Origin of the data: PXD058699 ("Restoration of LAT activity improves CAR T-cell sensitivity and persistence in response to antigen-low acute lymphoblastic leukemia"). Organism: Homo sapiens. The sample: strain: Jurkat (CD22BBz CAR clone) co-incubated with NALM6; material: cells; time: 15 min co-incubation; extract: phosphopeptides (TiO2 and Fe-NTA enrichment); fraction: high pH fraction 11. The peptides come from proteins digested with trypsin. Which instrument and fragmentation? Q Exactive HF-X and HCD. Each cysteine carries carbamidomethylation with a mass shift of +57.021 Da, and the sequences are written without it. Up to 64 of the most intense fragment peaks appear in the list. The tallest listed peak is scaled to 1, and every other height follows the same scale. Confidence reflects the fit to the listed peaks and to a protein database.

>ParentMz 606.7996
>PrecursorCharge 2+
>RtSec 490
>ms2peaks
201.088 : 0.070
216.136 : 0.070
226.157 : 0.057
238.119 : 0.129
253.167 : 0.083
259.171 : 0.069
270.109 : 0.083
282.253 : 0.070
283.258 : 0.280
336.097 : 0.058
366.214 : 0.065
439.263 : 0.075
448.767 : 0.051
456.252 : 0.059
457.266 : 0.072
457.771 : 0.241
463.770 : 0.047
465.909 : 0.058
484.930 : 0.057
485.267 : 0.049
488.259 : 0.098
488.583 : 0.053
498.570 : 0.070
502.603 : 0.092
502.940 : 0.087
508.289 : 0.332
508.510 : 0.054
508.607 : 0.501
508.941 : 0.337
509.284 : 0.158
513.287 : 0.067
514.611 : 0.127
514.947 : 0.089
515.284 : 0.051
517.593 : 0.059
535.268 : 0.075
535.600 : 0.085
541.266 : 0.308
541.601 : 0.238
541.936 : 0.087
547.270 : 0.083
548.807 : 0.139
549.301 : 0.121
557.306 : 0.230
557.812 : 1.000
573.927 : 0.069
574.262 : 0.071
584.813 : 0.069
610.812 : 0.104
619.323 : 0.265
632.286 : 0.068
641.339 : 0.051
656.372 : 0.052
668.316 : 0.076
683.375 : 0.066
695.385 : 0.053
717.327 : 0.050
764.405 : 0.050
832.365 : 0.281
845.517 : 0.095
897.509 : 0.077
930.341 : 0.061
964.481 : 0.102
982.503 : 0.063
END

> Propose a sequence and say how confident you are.
AES(+79.97)GK(+4.03)EEDK(+4.03)K(+4.03)
Confidence in the match: 0.99

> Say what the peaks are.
{"201.088": "b2", "270.109": "b3-H3PO4", "283.258": "y2", "457.771": "y8-H3PO4 2+", "557.812": "prec-H3PO4 2+", "656.372": "y5", "832.365": "b8-H3PO4", "845.517": "y7", "930.341": "b8", "964.481": "b9-H3PO4"}

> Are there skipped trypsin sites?
It has none.

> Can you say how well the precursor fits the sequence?
The expected m/z is 606.7985, making the error +1.8 ppm.